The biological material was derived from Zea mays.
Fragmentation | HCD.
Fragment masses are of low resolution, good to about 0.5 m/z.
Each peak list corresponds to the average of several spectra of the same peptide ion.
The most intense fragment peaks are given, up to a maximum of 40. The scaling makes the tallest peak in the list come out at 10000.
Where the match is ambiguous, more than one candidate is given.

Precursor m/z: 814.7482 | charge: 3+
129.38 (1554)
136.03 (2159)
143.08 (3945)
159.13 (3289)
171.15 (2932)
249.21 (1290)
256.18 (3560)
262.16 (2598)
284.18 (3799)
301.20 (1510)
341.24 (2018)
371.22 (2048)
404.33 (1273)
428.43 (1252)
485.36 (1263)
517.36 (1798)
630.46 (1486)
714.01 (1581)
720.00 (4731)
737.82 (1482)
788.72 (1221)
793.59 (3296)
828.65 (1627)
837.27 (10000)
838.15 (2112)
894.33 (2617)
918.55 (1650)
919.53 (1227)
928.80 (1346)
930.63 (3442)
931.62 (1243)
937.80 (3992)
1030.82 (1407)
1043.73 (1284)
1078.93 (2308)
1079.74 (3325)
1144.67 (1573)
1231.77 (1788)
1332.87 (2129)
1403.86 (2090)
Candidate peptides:
1. GLDPWSNPTAATSTLHYLLQEK: 99%
PTMs: none | Chemical formula: C110H168N28O35 | Calculated mass: 2441.2227 Da | Backbone bonds with an ion: 18 of 21
Annotation: 136.03 = imm(Y), 143.08 = a(2)+, 159.13 = imm(W), 171.15 = b(2)+, 404.33 = y(3)+, 517.36 = y(4)+, 630.46 = y(5)+, 720.00 = y(19)+++, 737.82 = y(13)++, 788.72 = y(14)++, 793.59 = y(6)+, 837.27 = y(15)++, 894.33 = y(16)++, 928.80 = y(17)-H2O++, 930.63 = y(7)+, 931.62 = y(7)+ 13C, 937.80 = y(17)++, 1030.82 = y(18)++, 1043.73 = y(8)+, 1078.93 = y(19)++, 1144.67 = y(9)+, 1231.77 = y(10)+, 1332.87 = y(11)+, 1403.86 = y(12)+